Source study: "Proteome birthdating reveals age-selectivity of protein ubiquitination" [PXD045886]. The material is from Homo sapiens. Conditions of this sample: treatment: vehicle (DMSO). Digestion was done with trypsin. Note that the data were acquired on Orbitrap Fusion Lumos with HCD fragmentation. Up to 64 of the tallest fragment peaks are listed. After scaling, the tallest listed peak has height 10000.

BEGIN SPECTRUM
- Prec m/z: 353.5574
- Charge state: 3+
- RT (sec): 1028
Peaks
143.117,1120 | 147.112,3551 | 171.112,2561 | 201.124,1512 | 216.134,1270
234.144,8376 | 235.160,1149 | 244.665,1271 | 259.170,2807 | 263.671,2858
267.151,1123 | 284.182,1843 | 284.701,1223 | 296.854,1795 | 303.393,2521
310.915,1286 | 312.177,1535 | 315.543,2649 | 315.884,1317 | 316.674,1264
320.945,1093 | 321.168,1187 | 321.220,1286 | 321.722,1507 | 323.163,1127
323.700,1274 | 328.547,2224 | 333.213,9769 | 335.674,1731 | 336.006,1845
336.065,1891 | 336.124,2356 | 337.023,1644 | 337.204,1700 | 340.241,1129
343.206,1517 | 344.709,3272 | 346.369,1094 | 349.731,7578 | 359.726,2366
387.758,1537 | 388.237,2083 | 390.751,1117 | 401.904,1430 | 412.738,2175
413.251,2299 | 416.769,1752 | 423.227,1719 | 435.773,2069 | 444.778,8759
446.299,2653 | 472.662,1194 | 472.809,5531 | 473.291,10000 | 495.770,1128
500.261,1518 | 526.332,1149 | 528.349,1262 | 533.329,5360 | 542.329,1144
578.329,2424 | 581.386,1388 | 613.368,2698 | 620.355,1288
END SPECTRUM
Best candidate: LGLK(gg)SLVSK
P(correct): 75%
Not ruled out: LGIK(gg)SLVSK - 25%
Interpreted peaks for the first candidate: {"143.117": "a2", "147.112": "y1", "171.112": "b2", "201.124": "int(SL)", "216.134": "y2-H2O", "234.144": "y2", "263.671": "b4²⁺", "296.854": "y7³⁺", "333.213": "y3", "388.237": "y6²⁺", "413.251": "int(GLK(gg))", "435.773": "y7-H2O²⁺", "444.778": "y7²⁺", "446.299": "y4", "473.291": "y8²⁺", "526.332": "b4", "533.329": "y5", "542.329": "int(K(gg)SLV)", "613.368": "b5"}